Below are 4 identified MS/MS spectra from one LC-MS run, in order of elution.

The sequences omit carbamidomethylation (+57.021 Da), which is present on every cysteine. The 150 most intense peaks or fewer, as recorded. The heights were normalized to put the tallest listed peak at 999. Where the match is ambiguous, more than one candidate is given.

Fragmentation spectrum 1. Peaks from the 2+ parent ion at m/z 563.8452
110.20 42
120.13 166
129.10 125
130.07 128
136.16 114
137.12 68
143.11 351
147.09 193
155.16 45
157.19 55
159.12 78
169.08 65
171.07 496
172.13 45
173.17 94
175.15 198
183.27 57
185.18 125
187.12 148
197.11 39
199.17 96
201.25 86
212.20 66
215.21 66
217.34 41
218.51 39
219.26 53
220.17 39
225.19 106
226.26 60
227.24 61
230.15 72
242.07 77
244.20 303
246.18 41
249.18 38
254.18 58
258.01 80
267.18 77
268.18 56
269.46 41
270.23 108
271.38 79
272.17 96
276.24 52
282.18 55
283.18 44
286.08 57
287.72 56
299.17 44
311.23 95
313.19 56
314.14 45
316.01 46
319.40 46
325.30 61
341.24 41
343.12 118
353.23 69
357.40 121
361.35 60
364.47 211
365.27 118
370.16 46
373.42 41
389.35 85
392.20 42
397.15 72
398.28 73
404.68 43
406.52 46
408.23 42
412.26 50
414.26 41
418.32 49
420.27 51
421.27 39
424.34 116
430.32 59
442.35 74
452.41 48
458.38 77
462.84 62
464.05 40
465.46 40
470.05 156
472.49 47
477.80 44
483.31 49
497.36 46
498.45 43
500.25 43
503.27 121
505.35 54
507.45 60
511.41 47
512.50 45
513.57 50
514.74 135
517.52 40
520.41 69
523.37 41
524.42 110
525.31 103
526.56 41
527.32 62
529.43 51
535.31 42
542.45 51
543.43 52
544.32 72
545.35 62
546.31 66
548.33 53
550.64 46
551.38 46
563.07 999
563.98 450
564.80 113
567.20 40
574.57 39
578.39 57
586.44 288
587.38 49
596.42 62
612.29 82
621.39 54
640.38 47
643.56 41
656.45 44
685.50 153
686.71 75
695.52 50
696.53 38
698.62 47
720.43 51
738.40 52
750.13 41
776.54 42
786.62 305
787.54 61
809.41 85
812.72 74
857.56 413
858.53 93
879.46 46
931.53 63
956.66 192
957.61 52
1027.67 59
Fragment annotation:
147.09  y1 +K
244.20  y2 +P
357.40  y3 +L
458.38  y4 +T
529.43  y5 +A
586.44  y6 +G
685.50  y7 +V
786.62  y8 +T
857.56  y9 +A
956.66  y10 +V
1027.67  y11 +A
171.07  b2 +VA
270.23  b3 +V
341.24  b4 +A
442.35  b5 +T
227.24  y2-NH3
511.41  y5-H2O
424.34  b5-H2O
523.37  b6-H2O
143.11  a2
587.38  y6 isotope
787.54  y8 isotope
858.53  y9 isotope
957.61  y10 isotope
Proposed sequence: VAVATVGATLPK (near certain)
Modifications: none
Calculated monoisotopic mass: 1125.6758 Da
Cleavages seen: 11 of 11
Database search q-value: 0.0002
Order not fixed by the main ion series: none

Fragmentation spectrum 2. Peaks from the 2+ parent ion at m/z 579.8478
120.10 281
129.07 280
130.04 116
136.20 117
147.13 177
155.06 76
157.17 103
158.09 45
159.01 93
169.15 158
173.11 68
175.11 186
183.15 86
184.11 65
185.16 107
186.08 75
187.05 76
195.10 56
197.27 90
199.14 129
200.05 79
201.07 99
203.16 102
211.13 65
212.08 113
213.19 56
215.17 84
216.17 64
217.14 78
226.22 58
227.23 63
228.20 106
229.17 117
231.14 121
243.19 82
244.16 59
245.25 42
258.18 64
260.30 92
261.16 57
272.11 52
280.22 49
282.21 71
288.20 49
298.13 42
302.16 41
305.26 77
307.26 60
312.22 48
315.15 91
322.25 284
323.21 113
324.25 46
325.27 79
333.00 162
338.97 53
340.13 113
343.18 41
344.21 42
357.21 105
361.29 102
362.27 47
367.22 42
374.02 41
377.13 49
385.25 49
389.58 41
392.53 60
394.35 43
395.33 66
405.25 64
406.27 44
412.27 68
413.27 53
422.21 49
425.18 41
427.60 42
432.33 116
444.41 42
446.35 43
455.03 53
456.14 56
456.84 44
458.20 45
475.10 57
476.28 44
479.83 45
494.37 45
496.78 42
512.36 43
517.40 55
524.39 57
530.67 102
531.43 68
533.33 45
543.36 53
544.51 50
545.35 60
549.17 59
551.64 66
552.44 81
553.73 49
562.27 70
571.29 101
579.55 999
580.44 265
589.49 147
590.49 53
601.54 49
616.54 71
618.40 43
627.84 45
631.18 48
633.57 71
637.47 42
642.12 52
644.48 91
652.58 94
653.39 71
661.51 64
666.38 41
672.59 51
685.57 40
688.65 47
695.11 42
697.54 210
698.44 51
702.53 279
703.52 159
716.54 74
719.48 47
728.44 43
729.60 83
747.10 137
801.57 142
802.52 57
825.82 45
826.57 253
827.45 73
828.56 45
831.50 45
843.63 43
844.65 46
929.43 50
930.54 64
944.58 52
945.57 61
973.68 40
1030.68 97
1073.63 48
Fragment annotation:
147.13  y1 +K
432.33  y4 +VGE
545.35  y5 +L
826.57  y8 +PLA
973.68  y9 +F
1030.68  y10 +G
543.36  b5
258.18  y2-H2O
169.15  b2-NH3
412.27  b4-H2O
305.26  a3
315.15  y3-H2O or b3-H2O
120.10  imm. F
827.45  y8 isotope
Proposed sequence: KGFPLALVGEK (near certain)
Modifications: none
Calculated monoisotopic mass: 1157.6808 Da
Cleavages seen: 7 of 10
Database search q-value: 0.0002
Order not fixed by the main ion series: P4-L5, V8-E10

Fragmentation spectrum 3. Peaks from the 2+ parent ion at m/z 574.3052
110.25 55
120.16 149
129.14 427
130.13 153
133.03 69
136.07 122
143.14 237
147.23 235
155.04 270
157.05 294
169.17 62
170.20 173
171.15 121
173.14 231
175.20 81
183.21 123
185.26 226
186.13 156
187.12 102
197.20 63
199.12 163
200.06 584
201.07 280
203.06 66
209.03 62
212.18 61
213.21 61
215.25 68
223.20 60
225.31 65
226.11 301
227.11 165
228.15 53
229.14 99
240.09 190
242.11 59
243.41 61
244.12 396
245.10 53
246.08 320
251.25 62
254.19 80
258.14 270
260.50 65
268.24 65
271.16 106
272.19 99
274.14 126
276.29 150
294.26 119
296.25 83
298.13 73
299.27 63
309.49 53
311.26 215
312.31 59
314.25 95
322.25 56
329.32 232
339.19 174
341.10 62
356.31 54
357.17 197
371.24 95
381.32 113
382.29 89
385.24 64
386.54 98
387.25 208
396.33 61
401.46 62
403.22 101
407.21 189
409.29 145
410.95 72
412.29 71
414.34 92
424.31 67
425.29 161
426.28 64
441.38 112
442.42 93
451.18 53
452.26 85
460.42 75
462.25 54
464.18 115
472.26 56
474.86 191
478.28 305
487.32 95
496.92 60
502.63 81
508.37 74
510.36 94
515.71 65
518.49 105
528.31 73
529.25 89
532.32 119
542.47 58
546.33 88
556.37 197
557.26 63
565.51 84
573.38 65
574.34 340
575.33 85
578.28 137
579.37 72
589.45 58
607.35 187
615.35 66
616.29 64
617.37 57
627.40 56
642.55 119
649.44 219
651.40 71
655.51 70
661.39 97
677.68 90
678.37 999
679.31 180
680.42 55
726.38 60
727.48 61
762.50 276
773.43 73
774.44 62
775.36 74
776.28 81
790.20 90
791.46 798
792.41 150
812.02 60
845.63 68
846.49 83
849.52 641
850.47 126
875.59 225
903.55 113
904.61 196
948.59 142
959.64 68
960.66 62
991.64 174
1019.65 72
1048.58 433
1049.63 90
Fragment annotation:
147.23  y1 +K
276.29  y2 +E
407.21  y3 +M
478.28  y4 +A
607.35  y5 +E
678.37  y6 +A
791.46  y7 +I
904.61  y8 +L
991.64  y9 +S
1048.58  y10 +G
157.05  b2 +VG
244.12  b3 +S
357.17  b4 +L
258.14  y2-H2O
773.43  y7-H2O
226.11  b3-H2O
339.19  b4-H2O
129.14  a2
565.51  prec-H2O 2+
679.31  y6 isotope
792.41  y7 isotope
1049.63  y10 isotope
Proposed sequence: VGSLIAEAMEK (near certain)
Modifications: none
Calculated monoisotopic mass: 1146.5955 Da
Cleavages seen: 10 of 10
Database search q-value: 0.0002
Order not fixed by the main ion series: none

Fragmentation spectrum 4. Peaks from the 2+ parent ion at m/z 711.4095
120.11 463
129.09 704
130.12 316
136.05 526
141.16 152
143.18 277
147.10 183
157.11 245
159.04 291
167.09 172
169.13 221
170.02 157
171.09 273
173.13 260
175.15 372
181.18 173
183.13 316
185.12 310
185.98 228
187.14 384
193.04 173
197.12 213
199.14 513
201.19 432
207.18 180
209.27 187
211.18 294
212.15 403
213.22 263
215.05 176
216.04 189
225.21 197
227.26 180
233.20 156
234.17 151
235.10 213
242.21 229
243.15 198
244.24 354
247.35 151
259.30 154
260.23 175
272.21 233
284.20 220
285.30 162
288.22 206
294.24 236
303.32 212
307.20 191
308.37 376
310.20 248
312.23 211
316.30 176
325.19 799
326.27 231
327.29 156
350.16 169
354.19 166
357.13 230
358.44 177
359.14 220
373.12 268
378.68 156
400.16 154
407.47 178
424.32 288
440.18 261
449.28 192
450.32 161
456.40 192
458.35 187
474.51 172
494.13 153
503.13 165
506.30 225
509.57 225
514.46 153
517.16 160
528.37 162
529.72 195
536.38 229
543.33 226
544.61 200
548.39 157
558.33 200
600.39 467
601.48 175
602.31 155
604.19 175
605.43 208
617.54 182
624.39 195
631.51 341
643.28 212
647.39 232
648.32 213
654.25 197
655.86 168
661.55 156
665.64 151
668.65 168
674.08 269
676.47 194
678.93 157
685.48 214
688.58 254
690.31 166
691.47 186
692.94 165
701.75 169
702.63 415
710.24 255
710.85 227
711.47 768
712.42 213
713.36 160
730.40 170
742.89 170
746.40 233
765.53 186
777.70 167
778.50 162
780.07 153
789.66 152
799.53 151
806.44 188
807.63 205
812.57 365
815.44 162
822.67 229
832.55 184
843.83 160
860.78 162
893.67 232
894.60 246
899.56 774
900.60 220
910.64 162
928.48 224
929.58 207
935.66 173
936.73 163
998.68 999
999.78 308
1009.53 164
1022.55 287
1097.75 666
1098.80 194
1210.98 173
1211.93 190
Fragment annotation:
175.15  y1 +R
600.39  y6
812.57  y8 +PD
899.56  y9 +S
998.68  y10 +V
1097.75  y11 +V
212.15  b2 +NP
325.19  b3 +I
424.32  b4 +V
935.66  b9
307.20  b3-H2O
506.30  b5-NH3
702.63  prec-H2O 2+
601.48  y6 isotope
900.60  y9 isotope
999.78  y10 isotope
1098.80  y11 isotope
Proposed sequence: NPIVVSPDIGGVVR (near certain)
Modifications: none
Calculated monoisotopic mass: 1420.8038 Da
Cleavages seen: 8 of 13
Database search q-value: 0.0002
Order not fixed by the main ion series: N1-P2, P7-D8, G10-V13

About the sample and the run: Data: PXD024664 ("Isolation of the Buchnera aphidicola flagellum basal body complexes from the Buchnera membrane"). In terms of species, the sample is from Buchnera aphidicola str. APS (Acyrthosiphon pisum). Experimental condition: strain: APS (symbiont of Acyrthosiphon pisum); material: Buchnera cells isolated from pea aphids; host: Acyrthosiphon pisum line LSR1, 4th instar. Protein digestion was performed with trypsin. Mass spectrometer: Orbitrap Fusion. The fragment scans are low resolution (about ±0.5 m/z).